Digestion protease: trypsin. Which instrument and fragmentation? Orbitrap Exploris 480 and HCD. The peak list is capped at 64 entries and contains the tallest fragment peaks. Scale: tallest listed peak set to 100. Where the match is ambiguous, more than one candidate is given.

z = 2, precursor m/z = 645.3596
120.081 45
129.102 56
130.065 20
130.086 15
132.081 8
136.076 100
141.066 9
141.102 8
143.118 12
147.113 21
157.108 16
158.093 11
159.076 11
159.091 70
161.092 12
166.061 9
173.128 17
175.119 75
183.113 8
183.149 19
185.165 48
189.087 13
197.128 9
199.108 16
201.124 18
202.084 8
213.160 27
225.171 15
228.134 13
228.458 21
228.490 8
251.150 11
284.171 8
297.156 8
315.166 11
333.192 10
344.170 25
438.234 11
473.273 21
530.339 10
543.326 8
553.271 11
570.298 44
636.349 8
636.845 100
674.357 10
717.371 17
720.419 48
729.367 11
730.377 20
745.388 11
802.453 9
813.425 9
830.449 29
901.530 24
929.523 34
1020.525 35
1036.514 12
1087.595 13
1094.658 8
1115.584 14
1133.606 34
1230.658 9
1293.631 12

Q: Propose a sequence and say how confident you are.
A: RIGGADFLVWR
Confidence: 99%
Also possible: none close

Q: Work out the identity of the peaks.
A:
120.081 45 immonium F
129.102 56 ?
130.065 20 ?
130.086 15 ?
132.081 8 ?
136.076 100 ?
141.066 9 ?
141.102 8 ?
143.118 12 ?
147.113 21 ?
157.108 16 y_1-H2O+
158.093 11 y_1-NH3+
159.076 11 ?
159.091 70 immonium W
161.092 12 ?
166.061 9 ?
173.128 17 ?
175.119 75 y_1+
183.113 8 ?
183.149 19 ?
185.165 48 internal-LV-CO
189.087 13 ?
197.128 9 ?
199.108 16 ?
201.124 18 ?
202.084 8 ?
213.160 27 internal-LV
225.171 15 ?
228.134 13 internal-IGG
228.458 21 ?
228.490 8 ?
251.150 11 ?
284.171 8 ?
297.156 8 ?
315.166 11 ?
333.192 10 ?
344.170 25 y_2-NH3+
438.234 11 ?
473.273 21 ?
530.339 10 ?
543.326 8 ?
553.271 11 b_6-NH3+
570.298 44 b_6+
636.349 8 parent-H2O++
636.845 100 parent-NH3++
674.357 10 ?
717.371 17 b_7+
720.419 48 y_5+
729.367 11 ?
730.377 20 ?
745.388 11 ?
802.453 9 a_8+
813.425 9 b_8-NH3+
830.449 29 b_8+
901.530 24 a_9+
929.523 34 b_9+
1020.525 35 y_9+
1036.514 12 ?
1087.595 13 ?
1094.658 8 ?
1115.584 14 ?
1133.606 34 y_10+
1230.658 9 ?
1293.631 12 ?